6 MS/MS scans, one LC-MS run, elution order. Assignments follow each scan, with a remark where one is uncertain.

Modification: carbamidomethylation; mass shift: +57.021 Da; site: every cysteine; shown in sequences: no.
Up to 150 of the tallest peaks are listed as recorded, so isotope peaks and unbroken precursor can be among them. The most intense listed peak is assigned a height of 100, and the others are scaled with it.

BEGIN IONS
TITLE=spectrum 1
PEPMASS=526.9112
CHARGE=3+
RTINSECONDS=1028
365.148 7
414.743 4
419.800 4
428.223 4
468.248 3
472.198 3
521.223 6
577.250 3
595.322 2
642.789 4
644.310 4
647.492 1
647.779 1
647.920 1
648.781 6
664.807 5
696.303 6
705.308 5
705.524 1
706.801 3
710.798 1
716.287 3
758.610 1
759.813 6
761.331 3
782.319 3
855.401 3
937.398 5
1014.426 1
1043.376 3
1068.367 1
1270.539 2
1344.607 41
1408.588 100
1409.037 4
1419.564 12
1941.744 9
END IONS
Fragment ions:
| m/z | ion |
|---|---|
| 577.250 | y5 |
| 937.398 | y8 +RM[Oxidation]G |
| 647.779 | y11++ +DLE |
| 1408.588 | y12 +N |
| 1344.607 | y12-CH4SO |
| 696.303 | y12-NH3++ |
Best candidate: AVNDLERM[Oxidation]GDEASR (leaning)

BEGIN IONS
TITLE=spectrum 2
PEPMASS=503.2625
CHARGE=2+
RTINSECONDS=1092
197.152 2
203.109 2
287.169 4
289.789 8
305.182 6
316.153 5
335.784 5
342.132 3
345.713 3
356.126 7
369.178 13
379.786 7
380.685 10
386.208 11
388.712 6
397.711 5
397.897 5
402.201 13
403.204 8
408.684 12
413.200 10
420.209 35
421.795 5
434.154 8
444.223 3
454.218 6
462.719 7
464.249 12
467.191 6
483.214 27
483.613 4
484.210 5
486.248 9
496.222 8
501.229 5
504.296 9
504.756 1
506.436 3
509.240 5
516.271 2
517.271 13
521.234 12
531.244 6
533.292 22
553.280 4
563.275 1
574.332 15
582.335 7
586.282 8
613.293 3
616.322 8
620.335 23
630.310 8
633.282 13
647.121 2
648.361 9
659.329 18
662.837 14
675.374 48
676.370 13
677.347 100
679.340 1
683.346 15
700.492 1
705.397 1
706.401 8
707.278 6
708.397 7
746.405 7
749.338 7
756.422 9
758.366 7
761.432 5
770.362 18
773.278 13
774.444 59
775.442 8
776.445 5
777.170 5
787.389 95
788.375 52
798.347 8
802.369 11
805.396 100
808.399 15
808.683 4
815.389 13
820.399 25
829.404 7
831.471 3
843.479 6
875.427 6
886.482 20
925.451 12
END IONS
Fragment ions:
| m/z | ion |
|---|---|
| 305.182 | y3 +GTK |
| 420.209 | y4 +D |
| 533.292 | y5 +L |
| 620.335 | y6 +S |
| 677.347 | y7 +G |
| 805.396 | y8 +Q |
| 386.208 | b4 |
| 758.366 | b8 |
| 287.169 | y3-H2O |
| 402.201 | y4-H2O |
| 516.271 | y5-NH3 |
| 659.329 | y7-H2O |
| 787.389 | y8-H2O |
| 788.375 | y8-NH3 |
| 369.178 | b4-NH3 |
| 683.346 | b7-H2O |
| 316.153 | internal-SLD |
Best candidate: SLQGSLDGTK (confident)
PTMs: none
Intensity explained: 43%
Backbone bonds with an ion: 7 of 9

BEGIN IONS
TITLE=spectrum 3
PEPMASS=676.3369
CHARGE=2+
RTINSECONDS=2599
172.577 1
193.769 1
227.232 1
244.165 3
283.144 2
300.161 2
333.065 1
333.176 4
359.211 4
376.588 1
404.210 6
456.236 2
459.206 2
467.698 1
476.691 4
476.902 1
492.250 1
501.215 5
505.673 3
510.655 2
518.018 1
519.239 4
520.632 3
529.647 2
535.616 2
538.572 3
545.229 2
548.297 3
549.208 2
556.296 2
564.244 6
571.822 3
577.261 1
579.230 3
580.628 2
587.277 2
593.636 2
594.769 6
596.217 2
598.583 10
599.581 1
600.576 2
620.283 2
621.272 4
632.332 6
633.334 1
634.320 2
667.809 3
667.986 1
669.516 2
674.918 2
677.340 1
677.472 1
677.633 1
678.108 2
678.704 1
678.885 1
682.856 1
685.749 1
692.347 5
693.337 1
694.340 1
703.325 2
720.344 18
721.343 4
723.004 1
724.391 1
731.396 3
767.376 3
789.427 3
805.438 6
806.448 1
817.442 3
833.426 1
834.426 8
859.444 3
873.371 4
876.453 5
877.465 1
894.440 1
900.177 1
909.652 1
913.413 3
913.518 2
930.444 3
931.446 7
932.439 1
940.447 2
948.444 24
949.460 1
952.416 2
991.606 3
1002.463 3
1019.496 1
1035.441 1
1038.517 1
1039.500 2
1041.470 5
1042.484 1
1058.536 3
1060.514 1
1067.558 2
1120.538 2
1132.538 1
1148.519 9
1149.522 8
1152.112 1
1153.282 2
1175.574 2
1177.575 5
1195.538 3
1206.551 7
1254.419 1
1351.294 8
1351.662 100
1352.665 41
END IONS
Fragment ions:
| m/z | ion |
|---|---|
| 333.176 | y3 +EGK |
| 404.210 | y4 +A |
| 519.239 | y5 +D |
| 632.332 | y6 +I |
| 731.396 | y7 +V |
| 894.440 | y8 +Y |
| 1195.538 | y10 +DW |
| 621.272 | b4 |
| 720.344 | b5 +V |
| 833.426 | b6 +I |
| 948.444 | b7 +D |
| 1019.496 | b8 +A |
| 1148.519 | b9 +E |
| 876.453 | y8-H2O |
| 1177.575 | y10-H2O |
| 703.325 | b5-NH3 |
| 930.444 | b7-H2O |
| 931.446 | b7-NH3 |
| 1002.463 | b8-NH3 |
| 594.769 | b10-NH3++ |
| 692.347 | a5 |
| 805.438 | a6 |
| 1120.538 | a9 |
| 667.809 | p-NH3++ |
| 1351.662 | p |
| 564.244 | internal-DWYV |
| 633.334 | y6 M+1 |
| 721.343 | b5 M+1 |
| 806.448 | a6 M+1 |
| 1149.522 | b9 M+1 |
| 1352.665 | p M+1 |
Best candidate: RDWYVIDAEGK (confident)
PTMs: none
Intensity explained: 63%
Backbone bonds with an ion: 8 of 10

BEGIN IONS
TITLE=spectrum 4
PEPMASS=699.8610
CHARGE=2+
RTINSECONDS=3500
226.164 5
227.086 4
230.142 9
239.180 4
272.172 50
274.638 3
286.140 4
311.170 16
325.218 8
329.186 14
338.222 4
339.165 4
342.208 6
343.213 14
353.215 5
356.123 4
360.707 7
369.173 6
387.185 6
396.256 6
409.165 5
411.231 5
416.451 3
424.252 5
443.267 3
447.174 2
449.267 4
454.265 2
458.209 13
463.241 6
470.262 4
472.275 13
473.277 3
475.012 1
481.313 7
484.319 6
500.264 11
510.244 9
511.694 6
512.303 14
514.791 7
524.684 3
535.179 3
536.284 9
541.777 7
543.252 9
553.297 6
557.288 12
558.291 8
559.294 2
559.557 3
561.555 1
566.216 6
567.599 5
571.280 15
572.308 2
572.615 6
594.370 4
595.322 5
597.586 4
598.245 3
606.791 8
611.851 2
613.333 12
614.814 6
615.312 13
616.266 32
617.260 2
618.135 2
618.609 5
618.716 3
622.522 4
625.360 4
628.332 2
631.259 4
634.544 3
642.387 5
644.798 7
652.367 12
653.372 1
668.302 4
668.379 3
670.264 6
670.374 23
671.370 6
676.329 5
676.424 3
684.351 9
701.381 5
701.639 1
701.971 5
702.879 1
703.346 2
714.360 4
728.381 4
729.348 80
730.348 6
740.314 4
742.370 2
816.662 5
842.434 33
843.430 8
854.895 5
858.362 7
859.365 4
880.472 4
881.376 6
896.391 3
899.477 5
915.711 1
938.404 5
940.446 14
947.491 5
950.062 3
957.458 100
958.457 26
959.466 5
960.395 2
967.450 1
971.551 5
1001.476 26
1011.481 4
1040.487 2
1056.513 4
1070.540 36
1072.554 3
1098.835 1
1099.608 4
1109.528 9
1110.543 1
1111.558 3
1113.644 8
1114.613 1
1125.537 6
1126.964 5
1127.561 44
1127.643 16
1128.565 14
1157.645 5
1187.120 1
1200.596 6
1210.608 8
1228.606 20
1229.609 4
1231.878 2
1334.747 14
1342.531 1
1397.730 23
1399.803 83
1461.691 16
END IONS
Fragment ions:
| m/z | ion |
|---|---|
| 272.172 | y2 +PR |
| 616.266 | y5 +DND |
| 729.348 | y6 +L |
| 842.434 | y7 +I |
| 957.458 | y8 +D |
| 1070.540 | y9 +I |
| 1228.606 | y11 +TG |
| 614.814 | y11++ |
| 329.186 | b4 |
| 557.288 | b6 +ID |
| 670.374 | b7 +I |
| 1127.561 | b11 |
| 598.245 | y5-H2O |
| 940.446 | y8-NH3 |
| 1210.608 | y11-H2O |
| 311.170 | b4-H2O |
| 424.252 | b5-H2O |
| 652.367 | b7-H2O |
| 880.472 | b9-H2O |
| 1109.528 | b11-H2O |
| 286.140 | internal-GID |
| 387.185 | internal-TGID |
| 558.291 | b6 M+1 |
| 559.294 | b6 M+2 |
| 653.372 | b7-H2O M+1 |
| 730.348 | y6 M+1 |
| 843.430 | y7 M+1 |
| 958.457 | y8 M+1 |
| 959.466 | y8 M+2 |
| 1128.565 | b11 M+1 |
| 1229.609 | y11 M+1 |
Best candidate: AVTGIDILDNDPR (confident)
PTMs: none
Intensity explained: 45%
Backbone bonds with an ion: 7 of 12

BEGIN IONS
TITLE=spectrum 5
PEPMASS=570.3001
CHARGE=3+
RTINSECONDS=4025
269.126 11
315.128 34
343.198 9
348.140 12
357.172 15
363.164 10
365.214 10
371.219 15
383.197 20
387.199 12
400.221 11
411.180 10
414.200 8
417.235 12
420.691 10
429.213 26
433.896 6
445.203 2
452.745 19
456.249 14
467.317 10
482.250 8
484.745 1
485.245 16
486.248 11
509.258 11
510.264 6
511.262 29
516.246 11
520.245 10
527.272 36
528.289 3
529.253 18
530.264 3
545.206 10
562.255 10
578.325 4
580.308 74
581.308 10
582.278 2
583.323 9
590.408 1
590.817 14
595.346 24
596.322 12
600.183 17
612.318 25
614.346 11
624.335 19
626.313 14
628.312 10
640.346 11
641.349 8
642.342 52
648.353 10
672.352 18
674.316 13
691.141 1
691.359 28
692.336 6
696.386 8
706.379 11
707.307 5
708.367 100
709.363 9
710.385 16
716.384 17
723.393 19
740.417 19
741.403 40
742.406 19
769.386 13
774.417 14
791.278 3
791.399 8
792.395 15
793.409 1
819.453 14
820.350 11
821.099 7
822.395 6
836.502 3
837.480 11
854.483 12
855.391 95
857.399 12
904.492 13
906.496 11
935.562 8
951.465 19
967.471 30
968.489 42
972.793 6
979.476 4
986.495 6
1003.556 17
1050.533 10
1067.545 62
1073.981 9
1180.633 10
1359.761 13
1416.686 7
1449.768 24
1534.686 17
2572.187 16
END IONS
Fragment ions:
| m/z | ion |
|---|---|
| 365.214 | y3 +AFK |
| 509.258 | y5 +GS |
| 580.308 | y6 +A |
| 708.367 | y7 +Q |
| 855.391 | y8 +M[Oxidation] |
| 968.489 | y9 +L |
| 484.745 | y9++ |
| 1067.545 | y10 +V |
| 1180.633 | y11 +I |
| 590.817 | y11++ |
| 400.221 | b4 |
| 529.253 | b5 +E |
| 642.342 | b6 +I |
| 741.403 | b7 +V |
| 854.483 | b8 +L |
| 791.399 | y8-CH4SO |
| 951.465 | y9-NH3 |
| 452.745 | y9-CH4SO++ |
| 1003.556 | y10-CH4SO |
| 1050.533 | y10-NH3 |
| 383.197 | b4-NH3 |
| 624.335 | b6-H2O |
| 723.393 | b7-H2O |
| 836.502 | b8-H2O |
| 837.480 | b8-NH3 |
| 614.346 | a6 |
| 315.128 | internal-ANE |
| 357.172 | internal-NEI |
| 363.164 | internal-GSAF |
| 510.264 | y5 M+1 |
| 581.308 | y6 M+1 |
| 742.406 | b7 M+1 |
Best candidate: TLANEIVLM[Oxidation]QAGSAFK (confident)
PTMs: oxidation on M9
Intensity explained: 48%
Backbone bonds with an ion: 9 of 15

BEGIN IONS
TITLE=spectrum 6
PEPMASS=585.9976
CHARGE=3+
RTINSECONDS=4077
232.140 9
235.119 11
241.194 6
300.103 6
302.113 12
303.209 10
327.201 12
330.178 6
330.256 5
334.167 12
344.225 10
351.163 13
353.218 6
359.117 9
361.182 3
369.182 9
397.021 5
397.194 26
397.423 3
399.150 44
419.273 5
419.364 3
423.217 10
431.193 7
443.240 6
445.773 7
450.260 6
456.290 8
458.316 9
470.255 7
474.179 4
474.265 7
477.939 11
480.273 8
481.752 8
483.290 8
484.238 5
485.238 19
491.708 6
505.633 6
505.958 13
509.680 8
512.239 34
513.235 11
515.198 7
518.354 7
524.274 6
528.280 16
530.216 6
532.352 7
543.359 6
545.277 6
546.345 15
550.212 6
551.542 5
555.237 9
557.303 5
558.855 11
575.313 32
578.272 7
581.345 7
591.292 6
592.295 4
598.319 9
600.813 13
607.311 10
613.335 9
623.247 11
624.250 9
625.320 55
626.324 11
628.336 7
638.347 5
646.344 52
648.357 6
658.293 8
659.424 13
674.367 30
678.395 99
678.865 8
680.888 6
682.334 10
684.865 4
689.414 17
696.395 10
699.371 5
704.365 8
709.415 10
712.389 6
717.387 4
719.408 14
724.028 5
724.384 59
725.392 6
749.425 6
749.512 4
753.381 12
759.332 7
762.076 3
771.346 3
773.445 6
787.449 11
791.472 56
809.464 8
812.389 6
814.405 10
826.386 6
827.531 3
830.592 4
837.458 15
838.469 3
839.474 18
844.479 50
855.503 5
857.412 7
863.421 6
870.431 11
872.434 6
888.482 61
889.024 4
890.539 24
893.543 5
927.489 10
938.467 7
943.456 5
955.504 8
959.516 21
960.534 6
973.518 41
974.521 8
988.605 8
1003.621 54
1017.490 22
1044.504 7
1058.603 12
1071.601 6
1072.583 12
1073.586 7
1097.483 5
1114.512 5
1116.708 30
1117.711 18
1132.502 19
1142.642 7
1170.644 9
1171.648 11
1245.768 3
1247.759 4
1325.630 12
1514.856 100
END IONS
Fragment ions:
| m/z | ion |
|---|---|
| 581.345 | y5 |
| 678.395 | y6 +P |
| 791.472 | y7 +L |
| 890.539 | y8 +V |
| 445.773 | y8++ |
| 1003.621 | y9 +L |
| 1116.708 | y10 +I |
| 558.855 | y10++ |
| 1245.768 | y11 +E |
| 680.888 | y12++ +D |
| 709.415 | y13++ +G |
| 1514.856 | y14 +P |
| 753.381 | b7 |
| 327.201 | y3-H2O |
| 749.425 | y14-NH3++ |
| 648.357 | b12-NH3++ |
| 399.150 | internal-PGDE |
| 625.320 | internal-PGDEIL |
| 626.324 | internal-PGDEIL M+1 |
| 1117.711 | y10 M+1 |
Best candidate: LQPGDEILVLPHVPTK (confident)
PTMs: none
Intensity explained: 29%
Backbone bonds with an ion: 10 of 15

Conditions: Proteins were digested with trypsin. Spectrometer: timsTOF Pro.